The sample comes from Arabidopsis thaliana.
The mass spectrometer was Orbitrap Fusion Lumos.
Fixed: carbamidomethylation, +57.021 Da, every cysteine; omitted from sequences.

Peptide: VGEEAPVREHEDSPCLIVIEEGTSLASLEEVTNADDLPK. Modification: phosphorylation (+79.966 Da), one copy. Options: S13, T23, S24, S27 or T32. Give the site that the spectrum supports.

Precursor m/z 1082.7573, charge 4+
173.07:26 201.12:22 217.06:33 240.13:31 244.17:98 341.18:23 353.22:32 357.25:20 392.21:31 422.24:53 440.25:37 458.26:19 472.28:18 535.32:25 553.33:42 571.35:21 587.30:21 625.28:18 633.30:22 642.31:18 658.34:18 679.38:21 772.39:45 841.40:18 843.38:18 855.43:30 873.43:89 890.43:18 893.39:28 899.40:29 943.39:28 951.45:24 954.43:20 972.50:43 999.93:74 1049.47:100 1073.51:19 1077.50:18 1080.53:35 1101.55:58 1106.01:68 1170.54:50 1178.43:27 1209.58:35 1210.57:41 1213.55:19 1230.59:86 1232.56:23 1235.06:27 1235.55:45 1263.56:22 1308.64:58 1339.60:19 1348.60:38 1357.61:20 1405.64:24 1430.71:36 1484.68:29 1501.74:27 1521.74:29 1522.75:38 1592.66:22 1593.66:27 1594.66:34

Take b17++ at 999.93, b18++ at 1049.47 and b19++ at 1106.01: this evidence fits S13 and not T23. Judged by b17++ at 999.93, b18++ at 1049.47 and b19++ at 1106.01, the fit is to S13 and not to S24. A modification at S13 accounts for b17++ at 999.93, b18++ at 1049.47 and b19++ at 1106.01, whereas one at S27 does not. S13 bears the modification, and the peptide is VGEEAPVREHEDS(+79.97)PCLIVIEEGTSLASLEEVTNADDLPK.

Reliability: near certain
Annotation: b18++ = 1049.47, y2 = 244.17, y8 = 873.43, y11 = 1230.59, b17++ = 999.93, b19++ = 1106.01, y10 = 1101.55, b20++ = 1170.54, b21++ isotope = 1235.55, y7 = 772.39, y9 = 972.50, b12 = 1348.60, y13 = 1430.71, b14-H2O = 1594.66, y8-H2O = 855.43, b16++ = 943.39, y14 = 1501.74, b21++ = 1235.06, b25-NH3++ = 1405.64, b22++ = 1263.56, int SL = 201.12, y5 = 587.30, b24++ = 1357.61, y3 = 357.25, y11-NH3 = 1213.55, y4 = 472.28, y6 = 658.34